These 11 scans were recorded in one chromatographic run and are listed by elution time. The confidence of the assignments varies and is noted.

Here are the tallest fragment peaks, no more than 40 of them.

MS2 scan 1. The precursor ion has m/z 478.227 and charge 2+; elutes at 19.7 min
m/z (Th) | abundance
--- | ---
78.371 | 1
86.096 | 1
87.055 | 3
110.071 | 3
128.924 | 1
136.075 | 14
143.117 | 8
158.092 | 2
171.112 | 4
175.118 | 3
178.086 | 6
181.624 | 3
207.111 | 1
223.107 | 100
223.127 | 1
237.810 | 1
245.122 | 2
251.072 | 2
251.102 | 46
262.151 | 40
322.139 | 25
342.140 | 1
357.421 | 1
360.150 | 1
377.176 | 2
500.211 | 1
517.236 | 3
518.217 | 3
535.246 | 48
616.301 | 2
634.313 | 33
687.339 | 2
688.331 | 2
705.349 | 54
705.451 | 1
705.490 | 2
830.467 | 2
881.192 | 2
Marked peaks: 136.075 = Y immonium, 143.117 = int AV-CO, 158.092 = y1-NH3, 171.112 = int AV, 175.118 = y1, 223.107 = a2, 245.122 = y2-NH3, 251.102 = b2, 262.151 = y2, 322.139 = b3, 360.150 = y3-NH3, 377.176 = y3, 517.236 = y5-H2O, 518.217 = y5-NH3, 535.246 = y5, 616.301 = y6-H2O, 634.313 = y6, 687.339 = y7-H2O, 688.331 = y7-NH3, 705.349 = y7
Top hit: SYAVGTDSR
Match probability: 99%
Close rivals: none in contention
Bond coverage: 6 of 8
Precursor neutral mass: 954.439 Da

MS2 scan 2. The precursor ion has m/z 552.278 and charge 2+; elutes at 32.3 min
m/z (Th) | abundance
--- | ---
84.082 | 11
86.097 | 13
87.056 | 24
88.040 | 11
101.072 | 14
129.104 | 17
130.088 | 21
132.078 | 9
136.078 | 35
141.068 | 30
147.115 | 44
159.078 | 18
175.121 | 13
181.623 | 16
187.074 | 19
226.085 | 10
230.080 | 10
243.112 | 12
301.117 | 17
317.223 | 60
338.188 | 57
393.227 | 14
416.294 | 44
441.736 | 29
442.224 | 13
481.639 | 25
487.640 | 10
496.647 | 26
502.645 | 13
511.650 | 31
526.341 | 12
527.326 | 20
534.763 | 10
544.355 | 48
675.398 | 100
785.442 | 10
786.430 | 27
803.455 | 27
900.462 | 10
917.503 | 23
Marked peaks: 84.082 = K-NH3 immonium, 86.097 = L/I immonium, 87.056 = N immonium, 88.040 = D immonium, 101.072 = Q immonium, 129.104 = y1-H2O, 130.088 = y1-NH3, 147.115 = y1, 159.078 = a2, 187.074 = b2, 230.080 = int DN, 243.112 = int NQ, 301.117 = b3, 317.223 = y3, 416.294 = y4, 527.326 = y5-NH3, 544.355 = y5, 675.398 = y6, 786.430 = y7-NH3, 803.455 = y7, 900.462 = y8-NH3, 917.503 = y8
Top hit: ADNQMQVGIK
Match probability: 99%
Close rivals: none in contention
Bond coverage: 7 of 9
Precursor neutral mass: 1102.541 Da

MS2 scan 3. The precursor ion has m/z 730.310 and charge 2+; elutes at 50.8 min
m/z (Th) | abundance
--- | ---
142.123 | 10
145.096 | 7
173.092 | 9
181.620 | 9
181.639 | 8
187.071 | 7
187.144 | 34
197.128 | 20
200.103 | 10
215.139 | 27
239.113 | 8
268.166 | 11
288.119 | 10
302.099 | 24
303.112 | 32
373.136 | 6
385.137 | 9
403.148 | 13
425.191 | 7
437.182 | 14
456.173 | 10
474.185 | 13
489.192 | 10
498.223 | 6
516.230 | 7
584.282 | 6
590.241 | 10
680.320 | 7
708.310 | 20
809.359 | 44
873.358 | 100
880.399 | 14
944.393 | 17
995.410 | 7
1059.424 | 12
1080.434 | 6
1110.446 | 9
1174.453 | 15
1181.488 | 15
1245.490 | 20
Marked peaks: 145.096 = int TA-CO, 173.092 = int TA, 187.071 = int AD, 187.144 = a2, 197.128 = b2-H2O, 215.139 = b2, 239.113 = y2-CH4SO, 268.166 = b3-H2O, 288.119 = int TAD, 302.099 = int ADD, 303.112 = y2, 373.136 = int ADDA, 403.148 = int TADD, 425.191 = y3-CH4SO, 437.182 = y7²⁺, 489.192 = y3, 498.223 = b5-H2O, 516.230 = b5, 590.241 = y4, 708.310 = int PGETWH, 809.359 = y7-CH4SO, 873.358 = y7, 880.399 = y8-CH4SO, 944.393 = y8, 1059.424 = y9, 1110.446 = y10-CH4SO, 1174.453 = y10, 1181.488 = y11-CH4SO, 1245.490 = y11
Top hit: ITADDAPGETWHM(ox)
Match probability: 90%
Close rivals: ITADDAPGETWH(ox)M (5%)
Same sequence; the site is what is uncertain.
Bond coverage: 8 of 12
Precursor neutral mass: 1458.605 Da

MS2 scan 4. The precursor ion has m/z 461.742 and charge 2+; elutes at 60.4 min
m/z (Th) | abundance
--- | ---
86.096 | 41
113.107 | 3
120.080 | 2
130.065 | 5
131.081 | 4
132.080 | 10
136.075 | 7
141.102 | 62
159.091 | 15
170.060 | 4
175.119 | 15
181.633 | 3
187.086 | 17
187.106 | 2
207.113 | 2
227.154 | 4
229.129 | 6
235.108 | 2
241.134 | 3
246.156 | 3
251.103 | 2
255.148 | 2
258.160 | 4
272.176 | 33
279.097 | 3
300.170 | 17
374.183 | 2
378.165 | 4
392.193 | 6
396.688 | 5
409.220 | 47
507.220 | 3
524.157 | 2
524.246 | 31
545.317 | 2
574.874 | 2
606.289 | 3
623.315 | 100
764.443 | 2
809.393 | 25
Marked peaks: 86.096 = L/I immonium, 136.075 = Y immonium, 159.091 = W immonium, 175.119 = y1, 207.113 = int YA-CO, 229.129 = y2-NH3, 235.108 = int YA, 246.156 = y2, 251.103 = int DY-CO, 272.176 = a2, 279.097 = int DY, 300.170 = b2, 378.165 = int VDY, 392.193 = y3-NH3, 396.688 = y6-NH3²⁺, 409.220 = y3, 507.220 = y4-NH3, 524.246 = y4, 606.289 = y5-NH3, 623.315 = y5, 809.393 = y6
Top hit: LWVDYAR
Match probability: 99%
Close rivals: none in contention
Bond coverage: 6 of 6
Precursor neutral mass: 921.469 Da

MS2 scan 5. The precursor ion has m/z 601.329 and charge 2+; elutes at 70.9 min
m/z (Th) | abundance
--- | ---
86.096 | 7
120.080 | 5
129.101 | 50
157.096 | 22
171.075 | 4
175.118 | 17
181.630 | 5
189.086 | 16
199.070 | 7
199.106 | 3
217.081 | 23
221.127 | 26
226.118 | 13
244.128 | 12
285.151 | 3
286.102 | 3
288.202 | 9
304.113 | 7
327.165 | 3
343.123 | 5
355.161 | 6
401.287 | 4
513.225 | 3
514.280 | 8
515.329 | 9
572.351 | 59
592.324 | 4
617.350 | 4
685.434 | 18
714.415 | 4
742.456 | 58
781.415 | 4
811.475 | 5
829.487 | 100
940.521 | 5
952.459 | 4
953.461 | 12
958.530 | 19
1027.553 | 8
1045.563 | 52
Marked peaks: 86.096 = L/I immonium, 129.101 = a2, 157.096 = b2, 175.118 = y1, 189.086 = int SE-CO, 199.070 = int SE-H2O, 217.081 = int SE, 226.118 = b3-H2O, 244.128 = b3, 286.102 = int SES-H2O, 288.202 = y2, 304.113 = int SES, 355.161 = b4-H2O, 401.287 = y3, 514.280 = y10-H2O²⁺, 515.329 = y4, 572.351 = y5, 592.324 = prec-H2O²⁺, 685.434 = y6, 742.456 = y7, 811.475 = y8-H2O, 829.487 = y8, 940.521 = y9-H2O, 958.530 = y9, 1045.563 = y10
Top hit: GVSESGLGNLIR
Match probability: 99%
Close rivals: none in contention
Bond coverage: 10 of 11
Precursor neutral mass: 1200.643 Da

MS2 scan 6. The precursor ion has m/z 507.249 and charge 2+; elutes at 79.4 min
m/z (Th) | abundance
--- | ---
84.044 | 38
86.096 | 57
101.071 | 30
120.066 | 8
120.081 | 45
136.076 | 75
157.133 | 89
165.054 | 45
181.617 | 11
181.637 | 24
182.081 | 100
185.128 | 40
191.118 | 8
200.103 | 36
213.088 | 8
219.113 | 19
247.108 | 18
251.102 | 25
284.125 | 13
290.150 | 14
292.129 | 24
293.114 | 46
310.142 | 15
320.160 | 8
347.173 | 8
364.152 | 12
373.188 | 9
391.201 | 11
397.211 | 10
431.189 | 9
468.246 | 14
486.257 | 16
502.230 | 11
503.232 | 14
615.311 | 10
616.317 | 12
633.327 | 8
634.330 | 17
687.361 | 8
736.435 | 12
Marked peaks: 84.044 = E-H2O immonium, 86.096 = L/I immonium, 101.071 = Q immonium, 120.081 = F immonium, 136.076 = Y immonium, 157.133 = a2, 182.081 = y1, 185.128 = b2, 191.118 = int AF-CO, 200.103 = int AQ, 219.113 = int AF, 290.150 = int AFA, 292.129 = y2-H2O, 293.114 = y2-NH3, 310.142 = y2, 320.160 = int TAF, 347.173 = int FAQ, 364.152 = y3-NH3, 391.201 = int TAFA, 397.211 = b4-H2O, 468.246 = b5-H2O, 486.257 = b5, 615.311 = b6-H2O, 633.327 = b6
Top hit: ALETAFAQY
Match probability: 99%
Close rivals: none in contention
Bond coverage: 5 of 8
Precursor neutral mass: 1012.483 Da

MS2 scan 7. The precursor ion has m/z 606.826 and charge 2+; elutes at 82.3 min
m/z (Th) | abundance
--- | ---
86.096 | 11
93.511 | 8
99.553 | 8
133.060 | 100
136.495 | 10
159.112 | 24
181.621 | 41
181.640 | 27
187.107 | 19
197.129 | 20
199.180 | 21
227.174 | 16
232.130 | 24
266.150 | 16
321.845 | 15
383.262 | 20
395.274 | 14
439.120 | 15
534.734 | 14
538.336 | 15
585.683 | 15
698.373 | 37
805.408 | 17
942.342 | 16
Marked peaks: 86.096 = L/I immonium, 133.060 = y1, 159.112 = int VS-CO, 187.107 = int VS, 197.129 = int PV, 199.180 = a2, 227.174 = b2, 232.130 = y2, 383.262 = b4, 698.373 = b7
Top hit: LLGVEGEPVSVN
Match probability: 90%
Close rivals: none in contention
Bond coverage: 5 of 11
Precursor neutral mass: 1211.637 Da

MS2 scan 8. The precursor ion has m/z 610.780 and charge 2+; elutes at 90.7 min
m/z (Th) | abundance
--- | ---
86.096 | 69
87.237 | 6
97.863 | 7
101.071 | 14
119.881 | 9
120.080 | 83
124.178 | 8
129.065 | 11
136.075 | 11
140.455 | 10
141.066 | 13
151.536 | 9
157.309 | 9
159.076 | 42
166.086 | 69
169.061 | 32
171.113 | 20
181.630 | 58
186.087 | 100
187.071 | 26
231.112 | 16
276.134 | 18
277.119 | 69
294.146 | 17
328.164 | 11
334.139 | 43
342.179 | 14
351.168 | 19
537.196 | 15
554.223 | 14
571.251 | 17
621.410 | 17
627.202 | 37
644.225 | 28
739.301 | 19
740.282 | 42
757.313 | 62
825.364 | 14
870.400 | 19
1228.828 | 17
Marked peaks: 86.096 = L/I immonium, 101.071 = Q immonium, 120.080 = F immonium, 129.065 = int AG, 159.076 = a2, 166.086 = y1, 169.061 = b2-H2O, 171.113 = int IG, 186.087 = int GQ, 187.071 = b2, 276.134 = y2-H2O, 277.119 = y2-NH3, 294.146 = y2, 334.139 = y3-NH3, 342.179 = int NNL, 351.168 = y3, 627.202 = b7-NH3, 644.225 = b7, 739.301 = b8-H2O, 740.282 = b8-NH3, 757.313 = b8, 870.400 = b9
Top hit: DAGGDNNLIGQF
Match probability: 99%
Close rivals: none in contention
Bond coverage: 6 of 11
Precursor neutral mass: 1219.545 Da

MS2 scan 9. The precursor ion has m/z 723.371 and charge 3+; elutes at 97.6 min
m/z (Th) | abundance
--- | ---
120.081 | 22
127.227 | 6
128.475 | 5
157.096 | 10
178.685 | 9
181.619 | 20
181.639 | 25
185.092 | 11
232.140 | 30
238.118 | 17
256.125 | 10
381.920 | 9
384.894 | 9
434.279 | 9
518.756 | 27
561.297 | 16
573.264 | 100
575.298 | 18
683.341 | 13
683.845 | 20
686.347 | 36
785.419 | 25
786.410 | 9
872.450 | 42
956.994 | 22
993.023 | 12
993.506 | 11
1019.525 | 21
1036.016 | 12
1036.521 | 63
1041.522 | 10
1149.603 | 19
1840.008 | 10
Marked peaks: 120.081 = F immonium, 157.096 = a2, 185.092 = b2, 232.140 = y2, 238.118 = b3-H2O, 256.125 = b3, 518.756 = b10²⁺, 573.264 = y5, 575.298 = b11²⁺, 683.341 = b13-H2O²⁺, 683.845 = b13-NH3²⁺, 686.347 = y6, 785.419 = y7, 872.450 = y8, 956.994 = y17²⁺, 1019.525 = y9, 1036.016 = y19²⁺, 1036.521 = b10, 1149.603 = b11
Top hit: PSAPSRPVDELFSVIPEDGR
Match probability: 99%
Close rivals: none in contention
Bond coverage: 10 of 19
Precursor neutral mass: 2167.091 Da

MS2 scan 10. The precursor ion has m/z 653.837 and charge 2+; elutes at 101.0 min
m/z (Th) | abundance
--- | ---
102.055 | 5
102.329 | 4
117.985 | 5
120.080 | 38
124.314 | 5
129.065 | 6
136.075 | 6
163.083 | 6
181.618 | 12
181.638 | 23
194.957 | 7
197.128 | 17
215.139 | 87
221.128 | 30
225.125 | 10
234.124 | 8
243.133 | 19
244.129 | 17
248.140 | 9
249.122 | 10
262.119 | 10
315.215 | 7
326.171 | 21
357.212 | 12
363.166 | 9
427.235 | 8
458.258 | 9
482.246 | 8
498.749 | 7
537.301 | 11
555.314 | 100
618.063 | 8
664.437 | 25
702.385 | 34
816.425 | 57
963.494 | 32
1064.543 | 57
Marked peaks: 102.055 = a1, 120.080 = F immonium, 215.139 = a2, 221.128 = int TF-CO, 225.125 = b2-H2O, 234.124 = int FN-CO, 243.133 = b2, 244.129 = y2, 249.122 = int TF, 262.119 = int FN, 326.171 = b3-H2O, 357.212 = y3, 363.166 = int TFN, 458.258 = y4, 482.246 = y8²⁺, 537.301 = y5-H2O, 555.314 = y5, 702.385 = y6, 816.425 = y7, 963.494 = y8, 1064.543 = y9
Top hit: EITFNFPTID(-h2o)K
Match probability: 85%
Close rivals: none in contention
Bond coverage: 8 of 10
Precursor neutral mass: 1305.659 Da

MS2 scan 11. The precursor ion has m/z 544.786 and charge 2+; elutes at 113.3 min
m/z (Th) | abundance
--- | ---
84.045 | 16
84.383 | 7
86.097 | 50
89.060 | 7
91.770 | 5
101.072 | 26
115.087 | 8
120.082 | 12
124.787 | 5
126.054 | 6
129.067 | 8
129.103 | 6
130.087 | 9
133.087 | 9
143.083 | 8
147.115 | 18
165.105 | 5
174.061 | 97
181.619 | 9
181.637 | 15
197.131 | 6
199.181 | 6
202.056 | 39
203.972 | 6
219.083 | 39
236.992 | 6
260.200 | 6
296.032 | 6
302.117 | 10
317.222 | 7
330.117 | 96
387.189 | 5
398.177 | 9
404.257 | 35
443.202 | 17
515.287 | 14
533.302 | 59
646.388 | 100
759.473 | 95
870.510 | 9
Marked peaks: 84.045 = E-H2O immonium, 86.097 = L/I immonium, 129.103 = y1-H2O, 130.087 = y1-NH3, 147.115 = y1, 219.083 = b2, 260.200 = y2, 317.222 = y3, 330.117 = b3, 404.257 = y4, 443.202 = b4, 515.287 = y5-H2O, 533.302 = y5, 646.388 = y6, 759.473 = y7, 870.510 = y8
Top hit: AM(ox)Q(-nh3)LLESGLK
Match probability: 75%
Close rivals: none in contention
Precursor neutral mass: 1087.557 Da

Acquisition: The sample was sourced from Arabidopsis thaliana. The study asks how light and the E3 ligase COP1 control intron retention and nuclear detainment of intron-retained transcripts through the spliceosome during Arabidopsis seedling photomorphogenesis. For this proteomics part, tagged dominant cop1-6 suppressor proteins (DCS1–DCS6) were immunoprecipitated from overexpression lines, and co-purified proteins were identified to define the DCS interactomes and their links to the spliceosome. For digestion, trypsin was used. Setup: Orbitrap Fusion, HCD.